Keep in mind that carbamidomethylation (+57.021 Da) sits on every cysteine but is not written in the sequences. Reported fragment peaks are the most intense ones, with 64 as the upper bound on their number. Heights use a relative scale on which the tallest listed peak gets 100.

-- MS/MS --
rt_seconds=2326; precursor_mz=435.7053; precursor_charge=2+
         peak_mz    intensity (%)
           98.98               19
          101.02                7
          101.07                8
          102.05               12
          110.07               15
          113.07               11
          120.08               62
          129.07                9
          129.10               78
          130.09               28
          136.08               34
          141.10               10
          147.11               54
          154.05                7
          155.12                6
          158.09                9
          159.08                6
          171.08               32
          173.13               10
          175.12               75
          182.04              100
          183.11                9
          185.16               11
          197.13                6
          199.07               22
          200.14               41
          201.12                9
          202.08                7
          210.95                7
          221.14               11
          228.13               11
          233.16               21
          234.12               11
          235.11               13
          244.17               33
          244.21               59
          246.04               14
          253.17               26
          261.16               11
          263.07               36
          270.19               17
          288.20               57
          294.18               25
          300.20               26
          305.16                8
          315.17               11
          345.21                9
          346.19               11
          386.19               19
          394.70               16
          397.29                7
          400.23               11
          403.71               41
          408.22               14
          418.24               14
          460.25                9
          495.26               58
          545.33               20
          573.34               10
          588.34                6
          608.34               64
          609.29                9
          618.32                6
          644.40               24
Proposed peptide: DM(ox)LSNFK - secure
PTMs: oxidation on M2
Formula: C37H59N9O13S
Calculated monoisotopic mass: 869.3953 Da
Bond coverage: 5 of 6
Protein match: Phosphatidylinositol 3,4,5-trisphosphate 3-phosphatase and dual-specificity protein phosphatase PTEN (EHI_197010, C4LVB8)
Taxon: Entamoeba histolytica
Precursor neutral mass: 869.396 Da
Residues whose order the peaks leave open: D1-M2
Matched peaks:
immonium F: 120.08
y1-H2O: 129.10
y1-NH3: 130.09
y1: 147.11
b2-CH4SO: 199.07
b2: 263.07
y2: 294.18
int LSN: 315.17
parent-CH4SO^2: 403.71
y3: 408.22
y4: 495.26
y5: 608.34

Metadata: The sample derives from Entamoeba histolytica HM-1:IMSS. Experimental condition: strain: HM-1:IMSS; material: trophozoites; genotype: HA-EhRacM overexpression; treatment: DSP crosslinking; medium: BIS medium; extract: anti-HA co-immunoprecipitation eluate. The protein sample was treated with trypsin for digestion. The mass spectrometer was Orbitrap Fusion Lumos.